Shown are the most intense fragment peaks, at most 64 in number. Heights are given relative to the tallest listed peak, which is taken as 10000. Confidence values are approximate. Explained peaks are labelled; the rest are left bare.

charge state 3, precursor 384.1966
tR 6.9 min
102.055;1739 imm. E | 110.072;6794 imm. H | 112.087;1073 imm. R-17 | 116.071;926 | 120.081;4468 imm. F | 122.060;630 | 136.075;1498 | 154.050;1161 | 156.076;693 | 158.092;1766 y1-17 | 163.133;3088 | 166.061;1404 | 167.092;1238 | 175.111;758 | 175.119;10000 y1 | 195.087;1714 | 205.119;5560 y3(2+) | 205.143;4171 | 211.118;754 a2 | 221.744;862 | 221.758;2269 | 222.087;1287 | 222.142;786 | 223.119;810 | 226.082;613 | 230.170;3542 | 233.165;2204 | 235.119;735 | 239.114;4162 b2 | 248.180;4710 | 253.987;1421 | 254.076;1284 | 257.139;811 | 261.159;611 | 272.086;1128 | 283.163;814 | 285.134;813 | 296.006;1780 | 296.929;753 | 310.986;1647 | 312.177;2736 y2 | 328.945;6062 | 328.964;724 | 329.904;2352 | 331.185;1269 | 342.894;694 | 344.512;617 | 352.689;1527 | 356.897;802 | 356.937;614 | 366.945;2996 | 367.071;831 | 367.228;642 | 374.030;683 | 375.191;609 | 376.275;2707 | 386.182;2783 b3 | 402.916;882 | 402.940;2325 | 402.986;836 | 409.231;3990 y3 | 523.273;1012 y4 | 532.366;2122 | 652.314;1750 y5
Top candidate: THFLENPHR
How sure: secure
Precursor error: +0.0 ppm
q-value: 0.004
Source protein: Peptidase M16 (E8L03_09480, A0ABX6NEW2)
Protein positions: 451-459
Residues whose order the peaks leave open: T1-H2

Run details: The sample derives from Oceanidesulfovibrio marinus. Conditions of this sample: run type: fraction series; strain: CS1; material: cells. Enzyme used for proteolysis: trypsin. These are HCD spectra acquired on Q Exactive Plus.